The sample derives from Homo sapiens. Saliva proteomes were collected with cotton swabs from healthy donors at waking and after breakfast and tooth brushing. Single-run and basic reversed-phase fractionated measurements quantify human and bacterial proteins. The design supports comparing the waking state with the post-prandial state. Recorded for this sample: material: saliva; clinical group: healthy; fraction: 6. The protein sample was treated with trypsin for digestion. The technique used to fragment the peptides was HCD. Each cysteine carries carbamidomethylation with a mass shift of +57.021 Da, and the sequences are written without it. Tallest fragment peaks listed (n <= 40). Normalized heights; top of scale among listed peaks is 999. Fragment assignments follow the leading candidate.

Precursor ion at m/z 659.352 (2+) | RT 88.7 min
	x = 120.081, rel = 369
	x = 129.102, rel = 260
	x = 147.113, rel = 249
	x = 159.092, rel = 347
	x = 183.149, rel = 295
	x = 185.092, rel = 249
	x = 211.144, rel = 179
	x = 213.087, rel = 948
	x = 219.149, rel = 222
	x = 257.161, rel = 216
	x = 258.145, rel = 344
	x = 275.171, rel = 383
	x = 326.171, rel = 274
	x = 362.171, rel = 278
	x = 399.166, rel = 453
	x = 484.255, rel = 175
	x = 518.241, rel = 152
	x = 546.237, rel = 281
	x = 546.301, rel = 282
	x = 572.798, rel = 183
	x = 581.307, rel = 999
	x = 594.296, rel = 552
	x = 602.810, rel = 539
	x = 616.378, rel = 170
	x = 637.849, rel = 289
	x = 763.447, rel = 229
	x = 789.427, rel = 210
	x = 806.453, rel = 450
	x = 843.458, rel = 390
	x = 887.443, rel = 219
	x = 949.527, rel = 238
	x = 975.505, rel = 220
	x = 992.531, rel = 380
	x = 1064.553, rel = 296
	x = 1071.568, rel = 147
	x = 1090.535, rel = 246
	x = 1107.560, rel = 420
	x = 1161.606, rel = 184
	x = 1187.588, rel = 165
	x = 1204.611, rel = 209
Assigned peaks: [(120.08, "immonium F"), (129.10, "y1-H2O"), (147.11, "y1"), (159.09, "immonium W"), (183.15, "a2"), (185.09, "internal PD-CO"), (211.14, "b2"), (213.09, "internal PD"), (257.16, "y2-H2O"), (258.15, "y2-NH3"), (275.17, "y2"), (326.17, "b3"), (399.17, "internal PDW"), (546.24, "internal PDWF"), (546.30, "y4"), (594.30, "y9-NH3²⁺"), (602.81, "y9²⁺"), (789.43, "y6-NH3"), (806.45, "y6"), (975.51, "y7-NH3"), (992.53, "y7"), (1090.54, "y8-NH3"), (1107.56, "y8"), (1187.59, "y9-NH3"), (1204.61, "y9")]
Putative IDs:
1. IPDWFLN(deam)RQK (0.80)
2. IPDWFLNRQ(deam)K (0.15)
The peaks do not settle the modification site.
Protein's organism: Homo sapiens | Neutral mass: 1316.689 Da